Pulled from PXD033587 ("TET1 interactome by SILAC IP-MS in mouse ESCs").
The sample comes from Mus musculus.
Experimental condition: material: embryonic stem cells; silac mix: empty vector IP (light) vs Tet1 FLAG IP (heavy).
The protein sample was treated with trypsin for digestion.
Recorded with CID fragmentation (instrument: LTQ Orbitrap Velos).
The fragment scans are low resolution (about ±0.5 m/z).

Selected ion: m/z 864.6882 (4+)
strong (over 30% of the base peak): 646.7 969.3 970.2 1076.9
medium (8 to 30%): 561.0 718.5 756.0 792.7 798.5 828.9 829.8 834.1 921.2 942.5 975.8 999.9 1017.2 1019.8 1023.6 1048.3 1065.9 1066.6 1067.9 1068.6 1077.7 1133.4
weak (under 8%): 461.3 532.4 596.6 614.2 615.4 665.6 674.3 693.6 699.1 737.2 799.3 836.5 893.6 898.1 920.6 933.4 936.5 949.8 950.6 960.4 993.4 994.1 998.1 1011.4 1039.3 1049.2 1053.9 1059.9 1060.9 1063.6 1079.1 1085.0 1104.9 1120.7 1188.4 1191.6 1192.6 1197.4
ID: (+57.02)-FGQAATMEGIGAIGGTPPAFNRPAPGAEFAPNKR
Est. probability: 35%
Fragment matches:
461.3 → b(4)
561.0 → b(11)++
646.7 → y(18)+++
756.0 → y(22)+++
798.5 → y(24)+++
920.6 → y(17)++
933.4 → b(9)-NH3
950.6 → b(9)
969.3 → y(18)++
975.8 → y(29)+++
1019.8 → y(19)++
1023.6 → b(21)++
1048.3 → y(20)++
1063.6 → b(10)
1065.9 → y(32)+++
1068.6 → y(10)-H2O
1076.9 → y(21)++
1133.4 → y(22)++
1191.6 → b(12)
1192.6 → b(12) isotope